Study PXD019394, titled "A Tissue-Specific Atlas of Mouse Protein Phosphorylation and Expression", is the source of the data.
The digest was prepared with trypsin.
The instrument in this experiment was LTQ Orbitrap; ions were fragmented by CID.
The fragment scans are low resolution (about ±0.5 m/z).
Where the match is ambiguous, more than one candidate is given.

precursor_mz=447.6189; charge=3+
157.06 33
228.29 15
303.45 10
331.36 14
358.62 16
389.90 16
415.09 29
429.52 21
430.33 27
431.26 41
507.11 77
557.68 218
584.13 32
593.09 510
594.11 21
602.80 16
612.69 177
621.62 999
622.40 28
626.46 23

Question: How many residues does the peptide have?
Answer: Number of residues: 12.

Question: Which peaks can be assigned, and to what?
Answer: 507.11: y8++; 557.68: y9++; 593.09: y10++; 621.62: y11++; 228.29: b3+; 626.46: b7+; 612.69: y11-H2O++

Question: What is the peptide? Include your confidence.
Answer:
1. VGATLALLWLKR 0.99

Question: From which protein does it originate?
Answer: Glycolipid transfer protein (Gltp, Q9JL62), residues 88 to 99.

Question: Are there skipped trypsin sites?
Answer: The peptide has 1, after K11.

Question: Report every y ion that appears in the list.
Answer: y8, y9, y10 and y11.